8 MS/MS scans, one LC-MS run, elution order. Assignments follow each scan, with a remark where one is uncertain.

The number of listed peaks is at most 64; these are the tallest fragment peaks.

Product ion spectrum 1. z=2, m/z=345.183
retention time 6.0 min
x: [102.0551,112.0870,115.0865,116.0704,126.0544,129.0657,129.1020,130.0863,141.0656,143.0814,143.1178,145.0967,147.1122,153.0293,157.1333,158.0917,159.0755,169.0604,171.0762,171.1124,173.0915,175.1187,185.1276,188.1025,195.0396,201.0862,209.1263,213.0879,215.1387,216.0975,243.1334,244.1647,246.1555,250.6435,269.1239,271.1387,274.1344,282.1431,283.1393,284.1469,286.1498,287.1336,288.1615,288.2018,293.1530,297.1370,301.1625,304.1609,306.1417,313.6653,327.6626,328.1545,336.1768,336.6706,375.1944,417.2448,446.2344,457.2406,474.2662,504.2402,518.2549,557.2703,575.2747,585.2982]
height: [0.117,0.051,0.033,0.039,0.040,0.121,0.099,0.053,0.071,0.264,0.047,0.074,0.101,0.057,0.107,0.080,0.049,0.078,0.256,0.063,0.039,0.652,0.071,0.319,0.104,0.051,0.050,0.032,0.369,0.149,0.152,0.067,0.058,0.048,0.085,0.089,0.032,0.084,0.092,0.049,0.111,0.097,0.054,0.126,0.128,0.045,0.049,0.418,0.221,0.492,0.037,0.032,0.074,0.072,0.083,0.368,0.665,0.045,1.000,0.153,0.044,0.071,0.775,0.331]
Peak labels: y1 = 175.1187, y2 = 304.1609, y4 = 474.2662, b3 = 216.0975, b4 = 287.1336, y1-NH3 = 158.0917, y2-H2O = 286.1498, y4-NH3 = 457.2406, b4-H2O = 269.1239, a3 = 188.1025, parent-H2O++ = 336.1768, parent-NH3++ = 336.6706, immonium E = 102.0551, immonium R-NH3 = 112.0870
Putative peptide: GSAAVER (very weak, 20%); else GASAVER (very weak, 10%); else GTGAVER (very weak, 10%)
The evidence is split between these peptides.
Observed mass: 688.351 Da

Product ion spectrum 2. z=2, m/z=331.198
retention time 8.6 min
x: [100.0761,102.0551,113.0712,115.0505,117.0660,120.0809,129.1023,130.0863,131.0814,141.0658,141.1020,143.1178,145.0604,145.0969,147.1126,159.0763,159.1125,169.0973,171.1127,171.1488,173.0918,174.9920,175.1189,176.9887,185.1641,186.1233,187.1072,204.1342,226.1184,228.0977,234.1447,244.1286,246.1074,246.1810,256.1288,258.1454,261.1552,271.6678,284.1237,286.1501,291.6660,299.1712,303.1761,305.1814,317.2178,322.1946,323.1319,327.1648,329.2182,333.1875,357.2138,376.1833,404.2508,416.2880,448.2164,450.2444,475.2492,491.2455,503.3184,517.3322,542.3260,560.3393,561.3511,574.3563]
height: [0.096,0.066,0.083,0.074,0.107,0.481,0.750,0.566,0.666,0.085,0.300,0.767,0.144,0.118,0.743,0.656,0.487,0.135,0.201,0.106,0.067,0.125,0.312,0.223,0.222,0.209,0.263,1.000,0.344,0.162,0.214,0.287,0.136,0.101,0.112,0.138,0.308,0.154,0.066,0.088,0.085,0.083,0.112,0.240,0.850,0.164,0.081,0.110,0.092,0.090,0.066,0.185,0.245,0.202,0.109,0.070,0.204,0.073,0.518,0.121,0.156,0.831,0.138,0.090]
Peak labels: y1 = 147.1126, y2 = 204.1342, y3 = 317.2178, y4 = 416.2880, y5 = 503.3184, y6 = 560.3393, b2 = 159.0763, b3 = 246.1074, y1-H2O = 129.1023, y1-NH3 = 130.0863, y2-H2O = 186.1233, y2-NH3 = 187.1072, y6-H2O = 542.3260, y6-H2O++ = 271.6678, b2-H2O = 141.0658, b3-H2O = 228.0977, b4-H2O = 327.1648, a2 = 131.0814, parent-H2O++ = 322.1946, internal-GS-CO = 117.0660, internal-IG-CO = 143.1178, internal-GS = 145.0604, internal-IG = 171.1127, internal-GSV-H2O = 226.1184, internal-GSV = 244.1286, internal-GSVI = 357.2138
Putative peptide: TGSVIGK (strong, 95%)
Molecular formula: C28H52N8O10
Observed mass: 660.381 Da
Residues the ladder does not order: none

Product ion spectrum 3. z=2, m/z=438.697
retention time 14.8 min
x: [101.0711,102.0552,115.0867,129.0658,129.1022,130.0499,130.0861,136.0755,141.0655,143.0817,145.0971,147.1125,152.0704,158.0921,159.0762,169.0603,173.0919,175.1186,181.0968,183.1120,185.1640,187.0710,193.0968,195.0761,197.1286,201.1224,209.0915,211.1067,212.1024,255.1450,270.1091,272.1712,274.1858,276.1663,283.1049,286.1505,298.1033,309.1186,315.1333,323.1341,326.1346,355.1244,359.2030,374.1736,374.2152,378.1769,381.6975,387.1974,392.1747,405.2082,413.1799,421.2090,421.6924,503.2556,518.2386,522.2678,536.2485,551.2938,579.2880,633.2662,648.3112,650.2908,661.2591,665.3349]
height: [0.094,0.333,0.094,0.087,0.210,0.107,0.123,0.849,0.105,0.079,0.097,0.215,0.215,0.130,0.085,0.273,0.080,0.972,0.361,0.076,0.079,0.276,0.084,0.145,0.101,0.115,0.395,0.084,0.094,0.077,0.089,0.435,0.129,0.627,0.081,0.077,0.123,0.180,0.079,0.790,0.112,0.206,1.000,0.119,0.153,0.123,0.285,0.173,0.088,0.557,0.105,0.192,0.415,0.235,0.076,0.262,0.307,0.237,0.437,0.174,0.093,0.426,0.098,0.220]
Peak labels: y1 = 175.1186, y2 = 276.1663, y3 = 405.2082, y4 = 536.2485, y5 = 650.2908, y6++ = 374.1736, y1-NH3 = 158.0921, y3-H2O = 387.1974, y4-H2O = 518.2386, y5-NH3 = 633.2662, b2-H2O = 209.0915, b3-H2O = 323.1341, a1 = 102.0552
Putative peptide: EPNMETR (very strong, 99%)
Molecular formula: C34H57N11O14S
Observed mass: 875.379 Da
Residues the ladder does not order: none

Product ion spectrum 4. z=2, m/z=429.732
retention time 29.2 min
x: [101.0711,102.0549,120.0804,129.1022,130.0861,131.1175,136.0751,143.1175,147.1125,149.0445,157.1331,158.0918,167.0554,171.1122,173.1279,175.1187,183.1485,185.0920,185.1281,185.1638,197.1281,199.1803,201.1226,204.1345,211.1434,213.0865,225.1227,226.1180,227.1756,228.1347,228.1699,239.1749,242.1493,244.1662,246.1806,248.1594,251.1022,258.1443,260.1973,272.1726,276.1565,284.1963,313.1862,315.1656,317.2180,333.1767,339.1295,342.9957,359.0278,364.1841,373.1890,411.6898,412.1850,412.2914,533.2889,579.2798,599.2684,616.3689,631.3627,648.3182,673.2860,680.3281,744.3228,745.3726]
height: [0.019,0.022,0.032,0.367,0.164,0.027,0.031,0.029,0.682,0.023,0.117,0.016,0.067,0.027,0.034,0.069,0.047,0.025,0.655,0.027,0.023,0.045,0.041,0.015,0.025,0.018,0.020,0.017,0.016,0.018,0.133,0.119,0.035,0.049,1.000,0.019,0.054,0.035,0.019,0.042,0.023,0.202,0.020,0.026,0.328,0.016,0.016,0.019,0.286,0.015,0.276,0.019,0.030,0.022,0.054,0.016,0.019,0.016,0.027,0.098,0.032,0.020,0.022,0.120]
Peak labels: y1 = 147.1125, y2 = 276.1565, y5 = 533.2889, y6 = 648.3182, y7 = 745.3726, y7++ = 373.1890, b2 = 211.1434, y1-H2O = 129.1022, y1-NH3 = 130.0861, y2-H2O = 258.1443, y7-H2O++ = 364.1841, a2 = 183.1485, internal-PDGSIE = 599.2684, immonium E = 102.0549
Putative peptide: LPDGSIEK (moderate, 75%)
Observed mass: 857.449 Da

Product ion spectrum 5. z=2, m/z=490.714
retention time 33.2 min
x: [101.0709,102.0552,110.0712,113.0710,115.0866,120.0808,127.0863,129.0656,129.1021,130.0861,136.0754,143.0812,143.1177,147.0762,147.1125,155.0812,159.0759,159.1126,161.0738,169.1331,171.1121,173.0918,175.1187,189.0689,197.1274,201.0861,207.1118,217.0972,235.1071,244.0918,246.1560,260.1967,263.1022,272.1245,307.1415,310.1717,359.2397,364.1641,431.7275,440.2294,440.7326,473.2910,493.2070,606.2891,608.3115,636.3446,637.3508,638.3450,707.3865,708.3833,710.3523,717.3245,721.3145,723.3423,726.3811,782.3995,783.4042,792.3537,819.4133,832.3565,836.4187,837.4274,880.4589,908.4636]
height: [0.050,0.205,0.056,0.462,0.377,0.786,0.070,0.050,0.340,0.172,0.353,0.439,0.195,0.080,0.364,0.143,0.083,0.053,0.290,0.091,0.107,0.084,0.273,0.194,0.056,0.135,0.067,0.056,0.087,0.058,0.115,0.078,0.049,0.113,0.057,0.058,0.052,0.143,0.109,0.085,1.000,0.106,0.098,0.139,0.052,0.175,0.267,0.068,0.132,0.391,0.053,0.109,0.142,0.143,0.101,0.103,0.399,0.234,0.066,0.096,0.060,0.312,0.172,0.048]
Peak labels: y1 = 147.1125, y2 = 307.1415, y3 = 364.1641, y4 = 493.2070, y5 = 606.2891, y6 = 721.3145, y7 = 792.3537, b2 = 189.0689, y1-H2O = 129.1021, y1-NH3 = 130.0861, a2 = 161.0738, immonium E = 102.0552
Putative peptide: GMADLEGC(cam)K (very strong, 99%)
Molecular formula: C38H65N11O15S2
Observed mass: 979.413 Da
Residues the ladder does not order: G1-M2

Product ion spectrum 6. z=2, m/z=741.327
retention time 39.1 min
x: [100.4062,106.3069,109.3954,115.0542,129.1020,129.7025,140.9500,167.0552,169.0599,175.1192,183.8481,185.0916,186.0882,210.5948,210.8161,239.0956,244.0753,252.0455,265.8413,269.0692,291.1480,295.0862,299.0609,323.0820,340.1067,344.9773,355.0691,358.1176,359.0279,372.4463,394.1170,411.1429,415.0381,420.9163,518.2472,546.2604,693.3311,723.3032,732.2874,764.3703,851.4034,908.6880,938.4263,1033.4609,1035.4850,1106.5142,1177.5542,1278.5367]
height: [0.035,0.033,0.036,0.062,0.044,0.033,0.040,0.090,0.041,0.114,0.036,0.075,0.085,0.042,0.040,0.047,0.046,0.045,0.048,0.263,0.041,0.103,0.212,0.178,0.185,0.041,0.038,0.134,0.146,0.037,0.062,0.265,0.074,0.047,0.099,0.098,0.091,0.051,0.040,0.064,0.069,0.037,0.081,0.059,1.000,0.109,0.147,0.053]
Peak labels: none
Putative peptide: unidentified
Observed mass: 1480.639 Da

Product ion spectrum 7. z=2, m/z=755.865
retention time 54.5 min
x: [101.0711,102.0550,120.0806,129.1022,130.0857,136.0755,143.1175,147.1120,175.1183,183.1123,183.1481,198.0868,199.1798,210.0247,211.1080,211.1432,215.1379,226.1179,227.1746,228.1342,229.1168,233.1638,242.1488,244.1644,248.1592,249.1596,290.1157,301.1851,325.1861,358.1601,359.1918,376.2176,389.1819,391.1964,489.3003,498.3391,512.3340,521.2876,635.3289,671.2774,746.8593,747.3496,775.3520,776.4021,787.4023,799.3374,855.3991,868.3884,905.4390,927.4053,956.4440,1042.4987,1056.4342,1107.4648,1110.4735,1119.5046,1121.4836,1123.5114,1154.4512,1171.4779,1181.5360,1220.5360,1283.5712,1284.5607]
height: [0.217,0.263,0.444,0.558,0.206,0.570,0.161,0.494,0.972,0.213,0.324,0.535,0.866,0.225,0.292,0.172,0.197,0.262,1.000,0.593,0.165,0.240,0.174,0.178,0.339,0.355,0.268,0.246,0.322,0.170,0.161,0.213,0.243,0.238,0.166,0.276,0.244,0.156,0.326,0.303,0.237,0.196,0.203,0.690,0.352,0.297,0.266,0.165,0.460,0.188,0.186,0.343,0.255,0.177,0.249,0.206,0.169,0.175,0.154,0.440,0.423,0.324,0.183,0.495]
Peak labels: y1 = 175.1183, y5 = 671.2774, y6 = 799.3374, y7 = 927.4053, y8 = 1056.4342, y9 = 1171.4779, y10 = 1284.5607, b2 = 227.1746, y9-CH4SO = 1107.4648, y9-NH3 = 1154.4512, a2 = 199.1798, parent-H2O++ = 746.8593, parent-NH3++ = 747.3496, internal-LDE = 358.1601, immonium Q = 101.0711, immonium E = 102.0550, immonium Y = 136.0755
Putative peptide: ILLDEQQGM(ox)YER (strong, 95%)
Molecular formula: C64H103N17O23S
Observed mass: 1509.715 Da
Residues the ladder does not order: G8-E11

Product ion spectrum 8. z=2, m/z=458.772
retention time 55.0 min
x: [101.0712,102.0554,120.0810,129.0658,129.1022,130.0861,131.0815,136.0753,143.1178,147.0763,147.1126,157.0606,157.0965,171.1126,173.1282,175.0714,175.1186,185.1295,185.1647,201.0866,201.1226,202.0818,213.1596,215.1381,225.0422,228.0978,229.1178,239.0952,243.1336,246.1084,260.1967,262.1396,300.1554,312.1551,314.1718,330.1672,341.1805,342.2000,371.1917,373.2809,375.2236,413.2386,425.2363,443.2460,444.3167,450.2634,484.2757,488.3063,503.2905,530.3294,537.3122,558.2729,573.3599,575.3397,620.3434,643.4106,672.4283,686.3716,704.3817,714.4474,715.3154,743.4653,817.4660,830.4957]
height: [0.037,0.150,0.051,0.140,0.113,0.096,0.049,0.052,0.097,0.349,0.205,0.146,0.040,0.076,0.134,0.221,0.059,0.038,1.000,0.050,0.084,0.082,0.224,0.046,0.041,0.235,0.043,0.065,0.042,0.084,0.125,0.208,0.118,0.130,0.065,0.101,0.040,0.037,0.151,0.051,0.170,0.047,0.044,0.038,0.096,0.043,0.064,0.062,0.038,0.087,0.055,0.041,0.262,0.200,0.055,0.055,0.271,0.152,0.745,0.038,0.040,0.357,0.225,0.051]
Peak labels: y1 = 147.1126, y2 = 260.1967, y3 = 373.2809, y4 = 488.3063, y5 = 575.3397, b2 = 229.1178, b3 = 342.2000, y1-H2O = 129.1022, y1-NH3 = 130.0861, a2 = 201.1226
Putative peptide: (ac)-VSLSDLLK (strong, 90%)
Molecular formula: C41H73N9O14
Observed mass: 915.529 Da
Residues the ladder does not order: V1-S2

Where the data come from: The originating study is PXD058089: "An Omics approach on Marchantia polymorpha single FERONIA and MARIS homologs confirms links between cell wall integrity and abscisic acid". Species sampled: Marchantia polymorpha. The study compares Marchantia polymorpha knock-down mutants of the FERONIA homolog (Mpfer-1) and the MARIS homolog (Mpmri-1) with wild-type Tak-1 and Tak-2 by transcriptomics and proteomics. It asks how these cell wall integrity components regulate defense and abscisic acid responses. Sample details: run type: fraction series; material: thallus with rhizoids; pooled conditions: Tak-1, Tak-2, Mpfer-1, Mpmri-1; extract: strong cation exchange fractionation; fraction: SCX fraction 5. Proteins were subjected to digestion with trypsin. Instrument: Q Exactive Plus (fragmentation by HCD).